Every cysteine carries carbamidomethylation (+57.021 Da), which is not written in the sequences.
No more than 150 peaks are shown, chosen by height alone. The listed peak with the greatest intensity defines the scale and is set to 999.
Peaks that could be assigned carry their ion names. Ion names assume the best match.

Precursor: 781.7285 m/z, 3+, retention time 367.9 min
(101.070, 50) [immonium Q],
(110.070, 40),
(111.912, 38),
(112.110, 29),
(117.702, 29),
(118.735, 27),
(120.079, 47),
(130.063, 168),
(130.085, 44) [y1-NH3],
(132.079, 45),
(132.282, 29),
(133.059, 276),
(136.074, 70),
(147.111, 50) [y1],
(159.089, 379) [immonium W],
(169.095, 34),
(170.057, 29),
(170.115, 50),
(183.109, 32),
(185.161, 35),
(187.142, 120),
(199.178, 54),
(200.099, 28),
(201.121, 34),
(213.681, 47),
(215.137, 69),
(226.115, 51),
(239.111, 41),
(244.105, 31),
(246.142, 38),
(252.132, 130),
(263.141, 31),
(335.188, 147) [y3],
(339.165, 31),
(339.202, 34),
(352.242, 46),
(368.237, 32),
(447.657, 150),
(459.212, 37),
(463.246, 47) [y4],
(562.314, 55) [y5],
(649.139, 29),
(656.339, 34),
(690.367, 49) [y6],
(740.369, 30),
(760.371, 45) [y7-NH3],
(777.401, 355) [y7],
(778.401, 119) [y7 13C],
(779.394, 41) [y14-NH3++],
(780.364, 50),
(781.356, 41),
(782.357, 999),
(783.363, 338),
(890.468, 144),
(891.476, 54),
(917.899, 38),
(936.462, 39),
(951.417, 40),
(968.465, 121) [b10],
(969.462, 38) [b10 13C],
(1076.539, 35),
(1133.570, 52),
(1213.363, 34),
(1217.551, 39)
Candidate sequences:
  TASGPQLNAQLEGWLSQVQSTK: 0.90
PTMs: none
Molecular formula: C101H163N29O35
Monoisotopic mass: 2342.1866 Da
Error: -9.8 ppm
Observed mass: 2342.164 Da
Order not fixed by the main ion series: T1-Q10, L11-L15, S20-T21

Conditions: Sample species: Homo sapiens. Experimental condition: extract: multidrug inhibitor bead kinase enrichment; method: 2 m monolithic silica-C18 column, Q Exactive. For these spectra the fragmentation method was HCD.